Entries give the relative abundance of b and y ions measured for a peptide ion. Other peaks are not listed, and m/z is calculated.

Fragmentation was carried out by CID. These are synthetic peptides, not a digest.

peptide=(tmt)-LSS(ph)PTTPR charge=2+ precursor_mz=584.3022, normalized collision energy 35
picco 175.119: 4.0 "y1"
picco 272.172: 28.0 "y2"
picco 343.254: 5.0 "b1"
picco 369.663: 2.0 "y6²⁺"
picco 373.219: 17.0 "y3"
picco 430.286: 3.0 "b2"
picco 474.267: 2.0 "y4"
picco 571.320: 100.0 "y5"
picco 597.285: 4.0 "b3"
picco 694.337: 2.0 "b4"
picco 795.385: 2.0 "b5"
picco 825.350: 2.0 "y7"
picco 896.433: 1.0 "b6"
picco 993.486: 3.0 "b7"

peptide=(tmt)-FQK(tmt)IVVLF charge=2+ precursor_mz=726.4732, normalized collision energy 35
picco 377.239: 2.0 "b1"
picco 474.328: 7.0 "y6²⁺"
picco 488.323: 25.0 "b4²⁺"
picco 505.297: 2.0 "b2"
picco 537.857: 69.0 "b5²⁺"
picco 587.392: 100.0 "b6²⁺"
picco 643.934: 69.0 "b7²⁺"
picco 947.649: 2.0 "y6"
picco 975.639: 2.0 "b4"
picco 1074.708: 3.0 "b5"
picco 1075.708: 3.0 "y7"
picco 1173.776: 2.0 "b6"

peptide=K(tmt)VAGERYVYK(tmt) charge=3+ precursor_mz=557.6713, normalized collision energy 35
picco 188.642: 2.9 "y1²⁺"
picco 229.170: 1.5 "b2²⁺"
picco 264.689: 1.5 "b3²⁺"
picco 270.173: 2.9 "y2²⁺"
picco 293.200: 2.9 "b4²⁺"
picco 319.707: 4.4 "y3²⁺"
picco 376.276: 50.0 "y1"
picco 401.239: 4.4 "y4²⁺"
picco 435.772: 30.9 "b6²⁺"
picco 457.334: 27.9 "b2"
picco 479.290: 69.1 "y5²⁺"
picco 517.303: 16.2 "b7²⁺"
picco 528.371: 47.1 "b3"
picco 539.339: 100.0 "y2"
picco 543.811: 85.3 "y6²⁺"
picco 566.837: 5.9 "b8²⁺"
picco 572.322: 4.4 "y7²⁺"
picco 585.392: 10.3 "b4"
picco 607.840: 5.9 "y8²⁺"
picco 638.407: 17.7 "y3"
picco 648.369: 22.1 "b9²⁺"
picco 657.374: 19.1 "y9²⁺"
picco 714.435: 30.9 "b5"
picco 801.471: 29.4 "y4"
picco 870.536: 2.9 "b6"
picco 957.572: 7.4 "y5"

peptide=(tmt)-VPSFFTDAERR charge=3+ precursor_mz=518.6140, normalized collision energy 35
picco 166.114: 64.0 "y2²⁺"
picco 175.119: 22.0 "y1"
picco 230.635: 31.0 "y3²⁺"
picco 266.154: 100.0 "y4²⁺"
picco 323.667: 6.0 "y5²⁺"
picco 329.239: 38.0 "b1"
picco 331.220: 10.0 "y2"
picco 374.191: 11.0 "y6²⁺"
picco 426.291: 2.0 "b2"
picco 447.725: 7.0 "y7²⁺"
picco 460.263: 6.0 "y3"
picco 531.300: 11.0 "y4"
picco 564.775: 3.0 "y9²⁺"
picco 613.302: 85.0 "y10²⁺"
picco 646.327: 7.0 "y5"
picco 660.392: 67.0 "b4"
picco 690.361: 63.0 "b10²⁺"
picco 747.374: 7.0 "y6"
picco 807.460: 16.0 "b5"
picco 894.443: 1.0 "y7"
picco 908.508: 3.0 "b6"
picco 1023.535: 31.0 "b7"
picco 1094.572: 2.0 "b8"
picco 1223.615: 32.0 "b9"
picco 1225.596: 11.0 "y10"

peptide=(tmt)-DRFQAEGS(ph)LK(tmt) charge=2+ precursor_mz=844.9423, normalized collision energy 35
picco 345.197: 40.0 "b1"
picco 376.276: 63.0 "y1"
picco 457.233: 1.0 "y6²⁺"
picco 488.756: 8.0 "b6²⁺"
picco 489.360: 90.0 "y2"
picco 501.298: 17.0 "b2"
picco 517.267: 3.0 "b7²⁺"
picco 521.263: 2.0 "y7²⁺"
picco 648.367: 19.0 "b3"
picco 656.358: 17.0 "y3"
picco 657.308: 53.0 "b9²⁺"
picco 672.847: 66.0 "y9²⁺"
picco 713.380: 21.0 "y4"
picco 776.425: 23.0 "b4"
picco 847.462: 2.0 "b5"
picco 913.459: 15.0 "y6"
picco 976.505: 100.0 "b6"
picco 1033.526: 9.0 "b7"
picco 1041.518: 10.0 "y7"
picco 1188.586: 14.0 "y8"
picco 1200.525: 4.0 "b8"
picco 1313.609: 9.0 "b9"
picco 1344.687: 38.0 "y9"

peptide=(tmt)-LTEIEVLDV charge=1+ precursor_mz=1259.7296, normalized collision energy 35
picco 444.302: 2.0 "b2"
picco 573.345: 15.0 "b3"
picco 686.429: 15.0 "b4"
picco 815.471: 60.0 "b5"
picco 816.435: 2.0 "y7"
picco 914.540: 82.0 "b6"
picco 1027.624: 71.0 "b7"
picco 1142.651: 100.0 "b8"

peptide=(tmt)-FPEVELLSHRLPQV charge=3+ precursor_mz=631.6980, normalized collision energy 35
picco 246.145: 1.6 "y2"
picco 343.198: 38.7 "y3"
picco 375.224: 9.7 "y6²⁺"
picco 377.239: 4.8 "b1"
picco 418.741: 14.5 "y7²⁺"
picco 456.282: 11.3 "y4"
picco 474.291: 1.6 "b2"
picco 475.283: 14.5 "y8²⁺"
picco 531.825: 32.2 "y9²⁺"
picco 596.346: 6.5 "y10²⁺"
picco 603.334: 32.2 "b3"
picco 612.383: 43.5 "y5"
picco 641.356: 3.2 "b9²⁺"
picco 645.880: 9.7 "y11²⁺"
picco 702.402: 14.5 "b4"
picco 710.401: 3.2 "y12²⁺"
picco 719.406: 70.9 "b10²⁺"
picco 749.442: 40.3 "y6"
picco 758.928: 4.8 "y13²⁺"
picco 775.948: 100.0 "b11²⁺"
picco 824.475: 3.2 "b12²⁺"
picco 831.445: 69.3 "b5"
picco 836.474: 62.9 "y7"
picco 888.504: 8.1 "b13²⁺"
picco 944.529: 32.2 "b6"
picco 949.558: 16.1 "y8"
picco 1057.613: 8.1 "b7"
picco 1062.642: 4.8 "y9"
picco 1144.645: 4.8 "b8"

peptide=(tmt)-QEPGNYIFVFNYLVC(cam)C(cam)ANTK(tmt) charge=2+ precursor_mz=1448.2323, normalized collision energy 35
picco 477.323: 8.0 "y2"
picco 487.271: 52.0 "b2"
picco 584.324: 2.0 "b3"
picco 591.366: 17.0 "y3"
picco 641.346: 4.0 "b4"
picco 662.403: 18.0 "y4"
picco 755.389: 35.0 "b5"
picco 809.900: 1.0 "y11²⁺"
picco 822.434: 25.0 "y5"
picco 918.452: 68.0 "b6"
picco 982.465: 100.0 "y6"
picco 989.510: 3.0 "y14²⁺"
picco 1031.536: 78.0 "b7"
picco 1071.042: 4.0 "y15²⁺"
picco 1081.533: 64.0 "y7"
picco 1128.063: 4.0 "y16²⁺"
picco 1156.574: 2.0 "y17²⁺"
picco 1178.604: 84.0 "b8"
picco 1194.617: 46.0 "y8"
picco 1205.100: 13.0 "y18²⁺"
picco 1269.622: 2.0 "y19²⁺"
picco 1277.673: 79.0 "b9"
picco 1357.681: 32.0 "y9"
picco 1424.741: 17.0 "b10"
picco 1471.724: 46.0 "y10"
picco 1538.784: 30.0 "b11"
picco 1618.792: 70.0 "y11"
picco 1701.847: 26.0 "b12"
picco 1717.860: 30.0 "y12"
picco 1814.932: 24.0 "b13"
picco 1864.929: 48.0 "y13"
picco 1914.000: 25.0 "b14"
picco 1978.013: 16.0 "y14"

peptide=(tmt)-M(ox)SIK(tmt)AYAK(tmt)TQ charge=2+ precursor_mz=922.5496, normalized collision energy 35
picco 377.206: 6.0 "b1"
picco 464.238: 3.0 "b2"
picco 577.322: 8.0 "b3"
picco 584.844: 3.0 "b6²⁺"
picco 605.382: 23.0 "y3"
picco 620.362: 3.0 "b7²⁺"
picco 634.392: 9.0 "y7²⁺"
picco 676.419: 29.0 "y4"
picco 690.934: 17.0 "y8²⁺"
picco 734.450: 44.0 "y9²⁺"
picco 798.991: 76.0 "b8²⁺"
picco 839.482: 27.0 "y5"
picco 849.515: 100.0 "b9²⁺"
picco 910.520: 20.0 "y6"
picco 934.580: 15.0 "b4"
picco 1005.617: 13.0 "b5"
picco 1168.680: 14.0 "b6"
picco 1239.717: 9.0 "b7"
picco 1267.777: 34.0 "y7"
picco 1380.861: 10.0 "y8"
picco 1467.894: 18.0 "y9"
picco 1596.975: 1.0 "b8"

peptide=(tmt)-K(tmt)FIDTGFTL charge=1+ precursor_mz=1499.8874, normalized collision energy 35
picco 587.428: 16.0 "b1"
picco 734.497: 13.0 "b2"
picco 847.581: 15.0 "b3"
picco 962.608: 100.0 "b4"
picco 1063.655: 11.0 "b5"
picco 1120.677: 11.0 "b6"
picco 1267.745: 26.0 "b7"
picco 1368.793: 14.0 "b8"